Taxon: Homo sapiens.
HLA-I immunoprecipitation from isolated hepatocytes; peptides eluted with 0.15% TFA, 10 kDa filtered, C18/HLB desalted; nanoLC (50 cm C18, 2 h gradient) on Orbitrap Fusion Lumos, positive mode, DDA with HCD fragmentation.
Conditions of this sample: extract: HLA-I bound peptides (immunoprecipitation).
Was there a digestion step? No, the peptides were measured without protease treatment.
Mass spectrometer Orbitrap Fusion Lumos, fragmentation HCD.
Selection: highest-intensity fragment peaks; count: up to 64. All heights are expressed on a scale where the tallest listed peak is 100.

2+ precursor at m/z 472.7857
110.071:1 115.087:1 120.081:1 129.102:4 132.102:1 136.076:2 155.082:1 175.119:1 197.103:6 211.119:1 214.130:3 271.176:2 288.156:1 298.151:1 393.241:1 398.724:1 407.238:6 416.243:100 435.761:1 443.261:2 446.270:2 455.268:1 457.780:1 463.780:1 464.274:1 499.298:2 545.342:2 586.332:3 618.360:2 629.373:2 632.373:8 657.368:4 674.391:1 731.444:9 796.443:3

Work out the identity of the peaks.
y1 +I = 132.102 | y4 +SAR = 446.270 | y5 +V = 545.342 | y6 +S = 632.373 | y7 +V = 731.444 | b2 +GR = 214.130 | b5 +VSV = 499.298 | b6 +S = 586.332 | b7 +A = 657.368 | b8++ +R = 407.238 | y2-NH3 = 271.176 | y8-NH3++ = 435.761 | b2-NH3 = 197.103 | b8-NH3 = 796.443 | b8-NH3++ = 398.724 | a7 = 629.373 | precursor-H2O++ = 463.780 | precursor-NH3++ = 464.274

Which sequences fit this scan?
#1 GRVSVSARI (confidence 0.99)

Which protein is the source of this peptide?
Thioredoxin-interacting protein (TXNIP, Q9H3M7), residues 176 to 184.